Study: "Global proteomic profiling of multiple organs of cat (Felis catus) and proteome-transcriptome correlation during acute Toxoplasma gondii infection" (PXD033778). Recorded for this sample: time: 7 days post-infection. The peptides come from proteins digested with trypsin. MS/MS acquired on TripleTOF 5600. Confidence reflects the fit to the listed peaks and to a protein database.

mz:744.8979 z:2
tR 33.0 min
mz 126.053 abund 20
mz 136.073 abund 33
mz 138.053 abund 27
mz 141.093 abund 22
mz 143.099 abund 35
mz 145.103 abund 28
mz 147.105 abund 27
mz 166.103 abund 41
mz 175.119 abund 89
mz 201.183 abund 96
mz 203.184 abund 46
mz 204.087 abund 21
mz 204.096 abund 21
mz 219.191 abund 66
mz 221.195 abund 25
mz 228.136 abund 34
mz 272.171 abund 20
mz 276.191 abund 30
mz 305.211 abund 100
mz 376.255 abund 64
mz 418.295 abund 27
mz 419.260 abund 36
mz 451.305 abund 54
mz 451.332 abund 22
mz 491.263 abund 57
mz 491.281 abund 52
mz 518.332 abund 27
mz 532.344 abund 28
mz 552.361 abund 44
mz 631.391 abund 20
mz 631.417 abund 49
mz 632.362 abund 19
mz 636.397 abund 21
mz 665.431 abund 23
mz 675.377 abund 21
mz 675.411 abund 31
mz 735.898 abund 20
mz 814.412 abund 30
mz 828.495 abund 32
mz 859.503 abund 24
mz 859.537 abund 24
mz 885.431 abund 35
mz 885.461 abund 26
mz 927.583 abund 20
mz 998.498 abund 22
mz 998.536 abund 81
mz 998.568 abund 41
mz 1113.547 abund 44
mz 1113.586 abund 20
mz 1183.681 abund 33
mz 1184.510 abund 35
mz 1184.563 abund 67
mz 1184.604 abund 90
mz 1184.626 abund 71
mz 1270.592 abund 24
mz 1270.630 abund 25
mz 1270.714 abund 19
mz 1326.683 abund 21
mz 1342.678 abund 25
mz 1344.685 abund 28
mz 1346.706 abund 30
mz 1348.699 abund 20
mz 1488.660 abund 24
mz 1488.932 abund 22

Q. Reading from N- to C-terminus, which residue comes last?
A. Arginine (R)

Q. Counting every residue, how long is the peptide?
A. Number of residues: 10.

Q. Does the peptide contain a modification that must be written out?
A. Yes. Modification list: an iTRAQ 8-plex tag on the N-terminus.

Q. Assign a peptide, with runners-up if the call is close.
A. [iTRAQ8plex]-ADLAAIYYER
Confidence: 99%

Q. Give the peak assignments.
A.
ion	m/z
immonium Y	136.07
y1	175.12
b1	376.26
y8-NH3++	491.26
b2	491.28
b4	675.41
prec-H2O++	735.90
y6	814.41
b6	859.50
y7	885.46
y8	998.54
y9	1113.55

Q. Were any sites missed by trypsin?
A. Zero missed sites.